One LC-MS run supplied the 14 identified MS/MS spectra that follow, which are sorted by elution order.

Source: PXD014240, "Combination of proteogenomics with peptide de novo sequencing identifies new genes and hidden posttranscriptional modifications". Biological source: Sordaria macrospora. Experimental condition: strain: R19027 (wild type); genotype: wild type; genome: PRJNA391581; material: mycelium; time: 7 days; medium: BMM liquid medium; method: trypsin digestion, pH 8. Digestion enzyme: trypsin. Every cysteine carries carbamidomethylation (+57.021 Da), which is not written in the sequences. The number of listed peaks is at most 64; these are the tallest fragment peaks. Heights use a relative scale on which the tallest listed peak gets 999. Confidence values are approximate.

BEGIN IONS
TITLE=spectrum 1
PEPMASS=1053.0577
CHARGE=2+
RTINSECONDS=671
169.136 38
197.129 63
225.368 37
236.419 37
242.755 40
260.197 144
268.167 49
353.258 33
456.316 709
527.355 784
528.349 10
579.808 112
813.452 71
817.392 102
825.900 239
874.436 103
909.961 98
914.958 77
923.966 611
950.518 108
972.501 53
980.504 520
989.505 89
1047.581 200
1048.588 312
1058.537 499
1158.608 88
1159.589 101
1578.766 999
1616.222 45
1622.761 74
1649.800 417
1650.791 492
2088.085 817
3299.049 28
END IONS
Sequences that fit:
1. KRGGQGTQASSPPPNDAPVIK (0.90)
Elemental formula: C89H149N29O30
Calculated mass: 2104.1025 Da
Error: -0.8 ppm
Backbone bonds with an ion: 5 of 20
Source protein: AMP-activated protein kinase glycogen-binding domain-containing protein (SMACR_07073, A0A8S8ZLW7)
Location: 1314-1334
Residues whose order the peaks leave open: K1-S11, P13-D16, P18-V19, I20-K21
Fragment matches: 260.197 = y2; 456.316 = y4; 527.355 = y5; 950.518 = y9; 1047.581 = y10; 1058.537 = b11; 1578.766 = b16; 1649.800 = b17; 980.504 = y20-NH3^2; 914.958 = b19-NH3^2; 197.129 = int. PV; 268.167 = int. APV; 1650.791 = b17 isotope

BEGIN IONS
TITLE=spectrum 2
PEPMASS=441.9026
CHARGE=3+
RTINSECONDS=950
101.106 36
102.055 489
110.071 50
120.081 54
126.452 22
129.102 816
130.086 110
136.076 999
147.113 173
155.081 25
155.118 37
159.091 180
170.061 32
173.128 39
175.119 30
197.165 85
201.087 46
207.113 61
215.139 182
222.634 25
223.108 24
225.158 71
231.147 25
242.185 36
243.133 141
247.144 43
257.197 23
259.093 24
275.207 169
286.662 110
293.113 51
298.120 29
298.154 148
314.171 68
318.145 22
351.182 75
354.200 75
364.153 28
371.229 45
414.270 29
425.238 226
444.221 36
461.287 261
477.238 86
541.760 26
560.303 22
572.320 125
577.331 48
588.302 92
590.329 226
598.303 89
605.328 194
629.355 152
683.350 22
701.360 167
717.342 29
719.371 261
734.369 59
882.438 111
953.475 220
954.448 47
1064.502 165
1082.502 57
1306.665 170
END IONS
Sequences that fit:
1. KLEAYEEWKK (0.99)
Elemental formula: C62H94N14O18
Calculated mass: 1322.6871 Da
Error: -0.8 ppm
Backbone bonds with an ion: 9 of 9
Source protein: DEAD/DEAH box helicase (SMACR_01134, A0A8S8ZM46)
Location: 1146-1155
Residues whose order the peaks leave open: none
Fragment matches: 147.113 = y1; 275.207 = y2; 461.287 = y3; 231.147 = y3^2; 590.329 = y4; 719.371 = y5; 882.438 = y6; 953.475 = y7; 477.238 = y7^2; 1082.502 = y8; 541.760 = y8^2; 598.303 = y9^2; 242.185 = b2; 371.229 = b3; 605.328 = b5; 734.369 = b6; 129.102 = y1-H2O; 130.086 = y1-NH3; 257.197 = y2-H2O; 222.634 = y3-NH3^2; 572.320 = y4-H2O; 286.662 = y4-H2O^2; 701.360 = y5-H2O; 351.182 = y5-H2O^2; 1064.502 = y8-H2O; 225.158 = b2-NH3; 354.200 = b3-NH3; 425.238 = b4-NH3; 588.302 = b5-NH3; 717.342 = b6-NH3; 101.106 = a1; 577.331 = a5; 201.087 = int. EA; 215.139 = int. LE-CO; 243.133 = int. LE; 259.093 = int. EE; 293.113 = int. YE; 314.171 = int. LEA; 364.153 = int. EAY; 444.221 = int. EWK; 102.055 = imm(E); 136.076 = imm(Y); 159.091 = imm(W)

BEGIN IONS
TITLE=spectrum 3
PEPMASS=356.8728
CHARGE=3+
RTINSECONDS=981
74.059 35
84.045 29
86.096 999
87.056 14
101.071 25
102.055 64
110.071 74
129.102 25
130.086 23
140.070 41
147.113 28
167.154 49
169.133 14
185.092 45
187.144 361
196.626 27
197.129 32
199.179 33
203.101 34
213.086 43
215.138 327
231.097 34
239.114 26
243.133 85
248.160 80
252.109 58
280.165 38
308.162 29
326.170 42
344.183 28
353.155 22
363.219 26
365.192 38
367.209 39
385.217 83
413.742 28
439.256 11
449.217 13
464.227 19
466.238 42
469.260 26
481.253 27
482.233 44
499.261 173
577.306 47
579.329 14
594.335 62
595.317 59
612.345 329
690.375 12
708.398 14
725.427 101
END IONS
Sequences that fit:
1. LETLLNHTK (0.99)
Elemental formula: C47H81N13O15
Calculated mass: 1067.5975 Da
Error: -0.9 ppm
Backbone bonds with an ion: 7 of 8
Source protein: Transketolase-like pyrimidine-binding domain-containing protein (SMACR_04160, A0A8S8ZP83)
Location: 408-416
Residues whose order the peaks leave open: L1-E2
Fragment matches: 147.113 = y1; 74.059 = y1^2; 248.160 = y2; 385.217 = y3; 499.261 = y4; 612.345 = y5; 725.427 = y6; 363.219 = y6^2; 413.742 = y7^2; 243.133 = b2; 344.183 = b3; 129.102 = y1-H2O; 130.086 = y1-NH3; 367.209 = y3-H2O; 481.253 = y4-H2O; 482.233 = y4-NH3; 594.335 = y5-H2O; 595.317 = y5-NH3; 708.398 = y6-NH3; 469.260 = y8-H2O^2; 326.170 = b3-H2O; 439.256 = b4-H2O; 215.138 = a2; 203.101 = int. ET-CO; 213.086 = int. ET-H2O; 231.097 = int. ET; 239.114 = int. HT; 252.109 = int. NH; 353.155 = int. NHT; 365.192 = int. LNH; 466.238 = int. LNHT; 84.045 = imm(E-H2O); 86.096 = imm(L/I); 87.056 = imm(N); 102.055 = imm(E); 110.071 = imm(H)

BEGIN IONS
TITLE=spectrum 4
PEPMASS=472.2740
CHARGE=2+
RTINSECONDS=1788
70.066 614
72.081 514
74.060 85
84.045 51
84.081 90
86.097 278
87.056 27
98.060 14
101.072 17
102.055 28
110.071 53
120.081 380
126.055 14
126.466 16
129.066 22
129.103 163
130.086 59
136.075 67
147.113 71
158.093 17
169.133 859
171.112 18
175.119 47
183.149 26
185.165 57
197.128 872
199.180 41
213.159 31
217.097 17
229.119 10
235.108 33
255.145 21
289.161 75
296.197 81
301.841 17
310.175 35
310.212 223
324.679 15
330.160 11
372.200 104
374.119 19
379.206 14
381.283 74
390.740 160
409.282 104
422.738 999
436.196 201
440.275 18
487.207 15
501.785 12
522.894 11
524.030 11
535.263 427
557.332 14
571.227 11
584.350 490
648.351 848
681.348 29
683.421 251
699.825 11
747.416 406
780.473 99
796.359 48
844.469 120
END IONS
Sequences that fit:
1. VPVLVM(+15.99)GGR (0.99)
Elemental formula: C41H74N12O11S
Calculated mass: 942.5321 Da
Error: +1.5 ppm
Backbone bonds with an ion: 7 of 8
Source protein: AB hydrolase-1 domain-containing protein (SMACR_09322, A0A8S8ZMF7)
Location: 403-411
Residues whose order the peaks leave open: none
Fragment matches: 175.119 = y1; 289.161 = y3; 436.196 = y4; 535.263 = y5; 648.351 = y6; 324.679 = y6^2; 747.416 = y7; 844.469 = y8; 422.738 = y8^2; 197.128 = b2; 296.197 = b3; 409.282 = b4; 158.093 = y1-NH3; 372.200 = y4-CH4SO; 584.350 = y6-CH4SO; 683.421 = y7-CH4SO; 780.473 = y8-CH4SO; 390.740 = y8-CH4SO^2; 169.133 = a2; 381.283 = a4; 440.275 = prec-CH4SO^2; 185.165 = int. VL-CO; 213.159 = int. VL; 310.212 = int. PVL; 70.066 = imm(P); 72.081 = imm(V); 86.097 = imm(L/I)

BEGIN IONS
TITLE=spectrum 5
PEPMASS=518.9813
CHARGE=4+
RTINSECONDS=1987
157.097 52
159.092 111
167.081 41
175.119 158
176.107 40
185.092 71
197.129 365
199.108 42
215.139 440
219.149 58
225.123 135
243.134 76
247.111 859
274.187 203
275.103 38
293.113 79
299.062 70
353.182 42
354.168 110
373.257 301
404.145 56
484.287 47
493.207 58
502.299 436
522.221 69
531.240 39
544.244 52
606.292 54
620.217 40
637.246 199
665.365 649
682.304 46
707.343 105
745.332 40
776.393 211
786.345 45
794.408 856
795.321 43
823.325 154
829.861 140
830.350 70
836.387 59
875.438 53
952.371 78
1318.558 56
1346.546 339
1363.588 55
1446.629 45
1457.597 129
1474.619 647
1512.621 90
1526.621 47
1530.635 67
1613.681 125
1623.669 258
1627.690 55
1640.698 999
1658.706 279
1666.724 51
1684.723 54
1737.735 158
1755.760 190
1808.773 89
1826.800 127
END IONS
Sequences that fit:
1. KDYDDWEKEHQPSPAPM (0.99)
Elemental formula: C91H129N23O31S
Calculated mass: 2071.8946 Da
Error: +0.7 ppm
Backbone bonds with an ion: 11 of 16
Source protein: Nucleoporin Nup54 alpha-helical domain-containing protein (SMACR_05996, A0A8S8ZXB0)
Location: 304-320
Residues whose order the peaks leave open: K1-Y3, K8-H10, P16-M17
Fragment matches: 247.111 = y2; 1666.724 = y14; 522.221 = b4; 637.246 = b5; 823.325 = b6; 952.371 = b7; 1346.546 = b10; 1474.619 = b11; 786.345 = b12^2; 1658.706 = b13; 829.861 = b13^2; 1755.760 = b14; 1826.800 = b15; 620.217 = b5-NH3; 1457.597 = b11-NH3; 1640.698 = b13-H2O; 1737.735 = b14-H2O; 1808.773 = b15-H2O; 1446.629 = a11; 157.097 = int. PS-CO; 167.081 = int. PS-H2O; 185.092 = int. PS; 353.182 = int. PSPA; 159.092 = imm(W)
Probable co-eluting peptide: EIEYEVVR [z=2] - 175.119 = y1; 243.134 = b2; 274.187 = y2; 373.257 = y3; 502.299 = y4; 665.365 = y5; 794.408 = y6

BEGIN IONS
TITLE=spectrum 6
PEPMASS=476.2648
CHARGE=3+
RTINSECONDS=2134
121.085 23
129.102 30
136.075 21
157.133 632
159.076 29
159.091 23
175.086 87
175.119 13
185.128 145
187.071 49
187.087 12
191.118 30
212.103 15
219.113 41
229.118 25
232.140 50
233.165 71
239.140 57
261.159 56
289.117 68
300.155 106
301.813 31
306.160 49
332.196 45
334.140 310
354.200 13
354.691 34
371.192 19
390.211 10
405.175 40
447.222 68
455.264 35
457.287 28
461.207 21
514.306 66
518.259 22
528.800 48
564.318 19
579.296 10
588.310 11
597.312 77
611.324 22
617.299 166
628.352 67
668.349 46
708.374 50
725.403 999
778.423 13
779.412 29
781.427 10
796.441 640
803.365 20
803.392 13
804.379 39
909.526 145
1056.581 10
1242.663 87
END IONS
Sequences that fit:
1. AIDAFIAPNGPGRK (0.99)
Elemental formula: C64H103N19O18
Calculated mass: 1425.7728 Da
Error: -0.2 ppm
Backbone bonds with an ion: 9 of 13
Source protein: Carnitine O-acetyltransferase, mitochondrial (SMACR_01845, A0A8S9A5W8)
Location: 99-112
Residues whose order the peaks leave open: A1-I2, P11-K14
Fragment matches: 457.287 = y4; 514.306 = y5; 628.352 = y6; 725.403 = y7; 796.441 = y8; 909.526 = y9; 455.264 = y9^2; 528.800 = y10^2; 564.318 = y11^2; 1242.663 = y12; 185.128 = b2; 300.155 = b3; 371.192 = b4; 518.259 = b5; 129.102 = y1-H2O; 611.324 = y6-NH3; 708.374 = y7-NH3; 354.691 = y7-NH3^2; 779.412 = y8-NH3; 390.211 = y8-NH3^2; 781.427 = b8-H2O; 157.133 = a2; 159.076 = int. DA-CO; 187.071 = int. DA; 191.118 = int. AF-CO; 212.103 = int. PN; 219.113 = int. AF; 229.118 = int. ID; 233.165 = int. FI-CO; 261.159 = int. FI; 332.196 = int. AFI; 334.140 = int. DAF; 447.222 = int. IDAF; 579.296 = int. PNGPGR

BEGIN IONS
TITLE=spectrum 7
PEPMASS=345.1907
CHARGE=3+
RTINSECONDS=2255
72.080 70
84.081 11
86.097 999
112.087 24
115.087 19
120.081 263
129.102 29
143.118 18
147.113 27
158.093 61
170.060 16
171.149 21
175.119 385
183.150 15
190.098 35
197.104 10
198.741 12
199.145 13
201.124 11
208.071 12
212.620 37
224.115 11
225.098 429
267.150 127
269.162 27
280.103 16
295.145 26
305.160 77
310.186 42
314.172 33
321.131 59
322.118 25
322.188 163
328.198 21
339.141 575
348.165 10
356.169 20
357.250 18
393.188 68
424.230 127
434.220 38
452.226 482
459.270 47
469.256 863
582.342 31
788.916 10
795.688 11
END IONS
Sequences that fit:
1. SHNIIFFR (0.99)
Elemental formula: C49H72N14O11
Calculated mass: 1032.5505 Da
Error: -0.2 ppm
Backbone bonds with an ion: 6 of 7
Source protein: Protein kinase domain-containing protein (SMACR_06699, A0A8S8ZV23)
Location: 468-475
Residues whose order the peaks leave open: S1-H2
Fragment matches: 175.119 = y1; 322.188 = y2; 469.256 = y3; 582.342 = y4; 225.098 = b2; 339.141 = b3; 452.226 = b4; 158.093 = y1-NH3; 305.160 = y2-NH3; 321.131 = b3-H2O; 322.118 = b3-NH3; 434.220 = b4-H2O; 197.104 = a2; 424.230 = a4; 267.150 = int. FF-CO; 295.145 = int. FF; 86.097 = imm(L/I); 112.087 = imm(R-NH3); 120.081 = imm(F)

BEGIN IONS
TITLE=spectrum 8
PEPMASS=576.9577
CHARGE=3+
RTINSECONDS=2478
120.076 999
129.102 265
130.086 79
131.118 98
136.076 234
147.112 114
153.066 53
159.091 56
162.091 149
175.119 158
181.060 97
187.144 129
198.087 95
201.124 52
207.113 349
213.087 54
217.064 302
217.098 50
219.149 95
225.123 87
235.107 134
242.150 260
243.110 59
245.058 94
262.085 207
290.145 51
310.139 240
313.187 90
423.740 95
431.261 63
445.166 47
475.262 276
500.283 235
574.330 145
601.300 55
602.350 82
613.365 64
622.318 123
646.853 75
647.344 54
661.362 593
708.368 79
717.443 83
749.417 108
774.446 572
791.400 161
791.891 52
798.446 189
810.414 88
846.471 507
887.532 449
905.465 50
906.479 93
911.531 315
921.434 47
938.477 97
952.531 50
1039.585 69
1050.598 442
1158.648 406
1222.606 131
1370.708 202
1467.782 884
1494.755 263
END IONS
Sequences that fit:
1. FSSDNQYLLSVGKDR (0.99)
Elemental formula: C75H117N21O26
Calculated mass: 1727.8479 Da
Error: +2.0 ppm
Backbone bonds with an ion: 11 of 14
Source protein: Elongator complex protein 2 (SMACR_04413, A0A8S8ZPV1)
Location: 564-578
Residues whose order the peaks leave open: S3-D4, N5-Q6, G12-K13
Fragment matches: 175.119 = y1; 290.145 = y2; 475.262 = y4; 574.330 = y5; 661.362 = y6; 774.446 = y7; 887.532 = y8; 1050.598 = y9; 646.853 = y11^2; 1494.755 = y13; 791.400 = y14^2; 235.107 = b2; 217.098 = b2-H2O; 207.113 = a2; 445.166 = int. SDNQ; 136.076 = imm(Y)
Probable co-eluting peptide: LQLGQLPAANK [z=2] - 147.112 = y1; 242.150 = b2; 500.283 = y5; 613.365 = y6; 798.446 = y8; 911.531 = y9; 1039.585 = y10

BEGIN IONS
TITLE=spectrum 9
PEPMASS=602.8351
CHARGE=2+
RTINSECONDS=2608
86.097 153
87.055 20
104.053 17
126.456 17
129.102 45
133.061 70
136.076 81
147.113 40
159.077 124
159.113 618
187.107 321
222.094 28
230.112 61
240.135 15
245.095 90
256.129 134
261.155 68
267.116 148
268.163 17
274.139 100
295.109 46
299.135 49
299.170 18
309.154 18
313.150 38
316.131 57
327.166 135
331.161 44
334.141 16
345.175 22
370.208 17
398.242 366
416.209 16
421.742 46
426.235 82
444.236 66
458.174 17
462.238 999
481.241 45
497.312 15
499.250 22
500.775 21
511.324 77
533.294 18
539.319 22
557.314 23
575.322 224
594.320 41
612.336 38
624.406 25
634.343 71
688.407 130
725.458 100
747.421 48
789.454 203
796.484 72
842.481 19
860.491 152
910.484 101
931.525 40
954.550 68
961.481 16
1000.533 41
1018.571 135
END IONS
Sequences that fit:
1. SVSAATLIPM(+15.99)AK (0.99)
Elemental formula: C52H93N13O17S
Calculated mass: 1203.6533 Da
Error: +1.9 ppm
Backbone bonds with an ion: 8 of 11
Source protein: TATA-binding protein-associated factor mot1 (SMACR_02000, A0A8S8ZLZ6)
Location: 491-502
Residues whose order the peaks leave open: S1-V2, P9-A11
Fragment matches: 147.113 = y1; 462.238 = y4; 575.322 = y5; 688.407 = y6; 789.454 = y7; 860.491 = y8; 931.525 = y9; 1018.571 = y10; 187.107 = b2; 274.139 = b3; 345.175 = b4; 416.209 = b5; 129.102 = y1-H2O; 398.242 = y4-CH4SO; 511.324 = y5-CH4SO; 624.406 = y6-CH4SO; 725.458 = y7-CH4SO; 842.481 = y8-H2O; 421.742 = y8-H2O^2; 500.775 = y10-H2O^2; 256.129 = b3-H2O; 327.166 = b4-H2O; 499.250 = b6-H2O; 612.336 = b7-H2O; 159.113 = a2; 594.320 = prec-NH3^2; 159.077 = int. SA; 230.112 = int. SAA; 245.095 = int. PM(+15.99); 316.131 = int. PM(+15.99)A; 331.161 = int. SAAT; 86.097 = imm(L/I); 104.053 = imm(M)

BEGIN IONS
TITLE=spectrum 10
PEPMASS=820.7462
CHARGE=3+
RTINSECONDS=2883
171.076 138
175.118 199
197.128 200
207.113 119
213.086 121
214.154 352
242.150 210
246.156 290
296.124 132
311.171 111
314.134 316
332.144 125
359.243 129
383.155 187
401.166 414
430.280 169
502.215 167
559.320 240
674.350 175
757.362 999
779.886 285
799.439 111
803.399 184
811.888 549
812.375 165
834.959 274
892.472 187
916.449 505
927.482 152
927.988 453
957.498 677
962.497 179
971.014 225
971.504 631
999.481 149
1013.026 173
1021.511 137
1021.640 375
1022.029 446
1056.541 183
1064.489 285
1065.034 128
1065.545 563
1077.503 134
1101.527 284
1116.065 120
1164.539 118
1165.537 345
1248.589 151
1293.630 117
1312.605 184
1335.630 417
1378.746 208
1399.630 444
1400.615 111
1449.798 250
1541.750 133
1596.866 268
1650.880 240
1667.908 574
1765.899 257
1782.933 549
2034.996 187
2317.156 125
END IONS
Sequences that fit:
1. (+42.01)-TSTSTSADAFAGQGDNILRPRPR (0.99)
Elemental formula: C102H166N34O37
Calculated mass: 2459.2153 Da
Error: +0.6 ppm
Backbone bonds with an ion: 12 of 22
Source protein: O-acyltransferase (SMACR_04443, A0A8S9A111)
Location: 2-24
Residues whose order the peaks leave open: S2-T3, G12-D15, N16-P22
Fragment matches: 175.118 = y1; 1021.640 = y8; 1378.746 = y12; 1449.798 = y13; 1596.866 = y14; 1667.908 = y15; 1782.933 = y16; 927.482 = y17^2; 971.014 = y18^2; 1021.511 = y19^2; 1065.034 = y20^2; 2317.156 = y22; 332.144 = b3; 1650.880 = y15-NH3; 1765.899 = y16-NH3; 962.497 = y18-NH3^2; 1013.026 = y19-NH3^2; 1056.541 = y20-NH3^2; 213.086 = b2-H2O; 314.134 = b3-H2O; 401.166 = b4-H2O; 502.215 = b5-H2O

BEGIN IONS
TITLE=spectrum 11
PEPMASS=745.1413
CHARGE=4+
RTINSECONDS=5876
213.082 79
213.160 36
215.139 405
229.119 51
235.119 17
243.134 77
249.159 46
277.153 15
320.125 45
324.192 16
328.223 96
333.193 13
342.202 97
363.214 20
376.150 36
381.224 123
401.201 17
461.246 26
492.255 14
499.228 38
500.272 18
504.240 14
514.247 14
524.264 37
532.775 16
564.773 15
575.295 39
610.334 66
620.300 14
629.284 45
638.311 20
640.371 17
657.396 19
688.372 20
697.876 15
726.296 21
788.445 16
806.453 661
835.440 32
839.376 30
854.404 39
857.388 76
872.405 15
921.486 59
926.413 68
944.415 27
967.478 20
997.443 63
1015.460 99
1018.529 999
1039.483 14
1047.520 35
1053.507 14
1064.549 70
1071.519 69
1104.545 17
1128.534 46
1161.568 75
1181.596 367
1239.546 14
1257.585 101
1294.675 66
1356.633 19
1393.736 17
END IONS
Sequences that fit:
1. TLIPTLSDDDLSALEVLYPDPVTQPHK (0.90)
Elemental formula: C134H213N31O45
Calculated mass: 2976.5332 Da
Error: +1.0 ppm
Backbone bonds with an ion: 11 of 26
Source protein: Carboxylesterase type B domain-containing protein (SMACR_02515, A0A8S8ZNF9)
Location: 602-628
Residues whose order the peaks leave open: T1-L2, P4-D10, L11-E15, P21-V22, T23-Q24, P25-K27
Fragment matches: 381.224 = y3; 610.334 = y5; 806.453 = y7; 921.486 = y8; 461.246 = y8^2; 1018.529 = y9; 1181.596 = y10; 1294.675 = y11; 1393.736 = y12; 215.139 = b2; 328.223 = b3; 1071.519 = b10; 363.214 = y3-H2O; 492.255 = y4-NH3; 788.445 = y7-H2O; 688.372 = y12-H2O^2; 1161.568 = y21-NH3^2; 1053.507 = b10-H2O; 213.160 = int. VL; 229.119 = int. DL; 235.119 = int. PH; 243.134 = int. LE; 249.159 = int. LY-CO; 277.153 = int. LY; 324.192 = int. LEV-H2O; 342.202 = int. LEV; 376.150 = int. YPD; 401.201 = int. SALE; 514.247 = int. PTLSD; 638.311 = int. PDPVTQ
Probable co-eluting peptide: DGFIAVQNDLGGPDFLNQWK [z=3] - 320.125 = b3; 333.193 = y2; 575.295 = y4; 835.440 = y6; 1047.520 = y8; 1104.545 = y9

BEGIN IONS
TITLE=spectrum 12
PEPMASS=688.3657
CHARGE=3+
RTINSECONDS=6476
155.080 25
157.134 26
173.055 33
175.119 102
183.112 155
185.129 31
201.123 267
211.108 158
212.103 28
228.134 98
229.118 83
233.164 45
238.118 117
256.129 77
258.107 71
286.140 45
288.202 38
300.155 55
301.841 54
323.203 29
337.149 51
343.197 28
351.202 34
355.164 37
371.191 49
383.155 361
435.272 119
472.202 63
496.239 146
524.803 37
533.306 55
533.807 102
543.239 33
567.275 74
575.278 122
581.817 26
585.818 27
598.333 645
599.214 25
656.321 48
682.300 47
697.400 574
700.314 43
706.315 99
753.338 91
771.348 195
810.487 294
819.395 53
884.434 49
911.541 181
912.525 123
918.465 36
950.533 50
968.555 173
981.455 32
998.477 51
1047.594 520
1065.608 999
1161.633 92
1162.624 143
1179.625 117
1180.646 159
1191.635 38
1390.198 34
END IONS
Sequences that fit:
1. EVGDLADAINPGTLVYFIR (0.99)
Elemental formula: C94H147N23O29
Calculated mass: 2062.0735 Da
Error: +0.9 ppm
Backbone bonds with an ion: 14 of 18
Source protein: Palmitoyl-protein thioesterase 1 (SMACR_06304, A0A8S8ZCV6)
Location: 59-77
Residues whose order the peaks leave open: E1-V2, D4-D7
Fragment matches: 175.119 = y1; 288.202 = y2; 435.272 = y3; 598.333 = y4; 697.400 = y5; 810.487 = y6; 911.541 = y7; 968.555 = y8; 1065.608 = y9; 533.306 = y9^2; 229.118 = b2; 286.140 = b3; 700.314 = b7; 771.348 = b8; 884.434 = b9; 998.477 = b10; 1047.594 = y9-H2O; 1161.633 = y10-H2O; 1162.624 = y10-NH3; 581.817 = y10-NH3^2; 211.108 = b2-H2O; 383.155 = b4-H2O; 496.239 = b5-H2O; 567.275 = b6-H2O; 682.300 = b7-H2O; 753.338 = b8-H2O; 981.455 = b10-NH3; 201.123 = a2; 155.080 = int. PG; 157.134 = int. LA-CO; 173.055 = int. GD; 185.129 = int. LA; 212.103 = int. NP; 228.134 = int. IN; 238.118 = int. PGT-H2O; 256.129 = int. PGT; 258.107 = int. ADA; 300.155 = int. DLA; 371.191 = int. LADA

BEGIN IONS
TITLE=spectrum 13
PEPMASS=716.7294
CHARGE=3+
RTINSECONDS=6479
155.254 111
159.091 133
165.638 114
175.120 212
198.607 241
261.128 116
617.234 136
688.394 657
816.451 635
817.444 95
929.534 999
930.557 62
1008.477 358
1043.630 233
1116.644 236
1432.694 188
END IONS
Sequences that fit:
1. M(+15.99)LLLDYQNVLIQAVLTER (0.90)
Elemental formula: C96H162N24O29S
Calculated mass: 2147.1660 Da
Error: +0.2 ppm
Backbone bonds with an ion: 5 of 17
Source protein: Arp2/3 complex 34 kDa subunit (SMACR_00432, A0A8S8ZUI1)
Location: 1-18
Residues whose order the peaks leave open: M1-L2, L3-L10, A13-E17
Fragment matches: 175.120 = y1; 688.394 = y6; 816.451 = y7; 929.534 = y8; 261.128 = b2

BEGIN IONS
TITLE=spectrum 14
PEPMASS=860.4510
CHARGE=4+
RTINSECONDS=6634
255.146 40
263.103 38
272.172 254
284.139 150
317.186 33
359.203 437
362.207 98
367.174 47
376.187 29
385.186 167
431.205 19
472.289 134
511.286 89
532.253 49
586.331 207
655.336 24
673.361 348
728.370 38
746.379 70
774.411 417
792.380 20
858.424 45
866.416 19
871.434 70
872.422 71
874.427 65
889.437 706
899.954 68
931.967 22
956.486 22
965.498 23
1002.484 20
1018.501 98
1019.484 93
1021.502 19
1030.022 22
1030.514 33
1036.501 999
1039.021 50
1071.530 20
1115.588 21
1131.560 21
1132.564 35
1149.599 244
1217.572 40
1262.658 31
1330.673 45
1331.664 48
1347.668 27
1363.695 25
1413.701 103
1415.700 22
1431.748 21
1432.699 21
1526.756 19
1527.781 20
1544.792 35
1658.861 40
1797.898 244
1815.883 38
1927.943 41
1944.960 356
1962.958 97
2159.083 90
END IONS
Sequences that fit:
1. TIFPWTPSNLQGPEHASVLTLLFDTSNISPR (0.90)
Elemental formula: C157H240N40O47
Calculated mass: 3437.7620 Da
Error: +3.8 ppm
Backbone bonds with an ion: 13 of 30
Source protein: Uncharacterized protein (SMACR_07028, A0A8S8ZYH4)
Location: 123-153
Residues whose order the peaks leave open: T1-F3, P4-T6, P7-V18, L19-T20, P30-R31
Fragment matches: 272.172 = y2; 359.203 = y3; 472.289 = y4; 586.331 = y5; 673.361 = y6; 774.411 = y7; 889.437 = y8; 1036.501 = y9; 1149.599 = y10; 1262.658 = y11; 362.207 = b3; 746.379 = b6; 1962.958 = b18; 255.146 = y2-NH3; 871.434 = y8-H2O; 872.422 = y8-NH3; 1018.501 = y9-H2O; 1019.484 = y9-NH3; 1131.560 = y10-H2O; 1132.564 = y10-NH3; 728.370 = b6-H2O; 1944.960 = b18-H2O; 1030.022 = b19-NH3^2; 2159.083 = b20-H2O; 263.103 = int. FD; 284.139 = int. PW; 367.174 = int. PWT-H2O; 376.187 = int. LFD; 385.186 = int. PWT; 431.205 = int. FPW; 532.253 = int. FPWT